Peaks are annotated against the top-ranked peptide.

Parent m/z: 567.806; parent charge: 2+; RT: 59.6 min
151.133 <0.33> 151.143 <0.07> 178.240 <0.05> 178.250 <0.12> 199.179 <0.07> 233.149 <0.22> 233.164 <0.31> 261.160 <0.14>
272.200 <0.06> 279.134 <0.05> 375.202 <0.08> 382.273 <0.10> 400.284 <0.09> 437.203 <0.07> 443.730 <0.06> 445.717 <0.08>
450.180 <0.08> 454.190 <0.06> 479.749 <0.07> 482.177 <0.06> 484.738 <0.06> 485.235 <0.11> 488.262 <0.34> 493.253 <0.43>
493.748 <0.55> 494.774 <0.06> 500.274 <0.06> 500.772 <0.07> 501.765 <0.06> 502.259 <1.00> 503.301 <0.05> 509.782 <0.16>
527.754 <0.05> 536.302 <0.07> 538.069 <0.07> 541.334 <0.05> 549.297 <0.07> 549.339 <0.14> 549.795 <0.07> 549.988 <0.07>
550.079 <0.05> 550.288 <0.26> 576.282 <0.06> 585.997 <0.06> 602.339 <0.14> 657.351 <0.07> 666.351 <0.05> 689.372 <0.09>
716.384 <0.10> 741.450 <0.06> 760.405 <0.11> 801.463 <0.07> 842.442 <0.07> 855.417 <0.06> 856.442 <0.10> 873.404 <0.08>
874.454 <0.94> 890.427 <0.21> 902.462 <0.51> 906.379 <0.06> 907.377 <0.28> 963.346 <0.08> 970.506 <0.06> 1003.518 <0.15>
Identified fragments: 233.149 [y2] | 689.372 [y5] | 760.405 [y6] | 874.454 [y7] | 261.160 [b2] | 375.202 [b3] | 602.339 [b5] | 716.384 [b6] | 902.462 [b7] | 1003.518 [b8] | 502.259 [b8++] | 856.442 [y7-H2O] | 970.506 [y8-NH3] | 493.253 [b8-H2O++] | 493.748 [b8-NH3++] | 233.164 [a2]
Putative IDs:
#1 FINARNWTL: near certain
Formula: C53H79N15O13
Calculated mass: 1133.5982 Da
Explained intensity: 52%
Cleavages seen: 7 of 8
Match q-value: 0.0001
Protein's organism: Homo sapiens

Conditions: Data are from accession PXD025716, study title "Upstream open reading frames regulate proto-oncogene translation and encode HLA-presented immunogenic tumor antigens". Biological source: Homo sapiens. Conditions of this sample: material: CD34-enriched hematopoietic progenitor cells from mobilized blood; clinical group: benign (no hematological malignancy); extract: HLA class I peptides (W6/32 immunoaffinity); method: nano-LC-MS/MS, Orbitrap Fusion Lumos, CID, positive. Digestion: none; peptides measured without protease treatment. The fragmentation method was CID.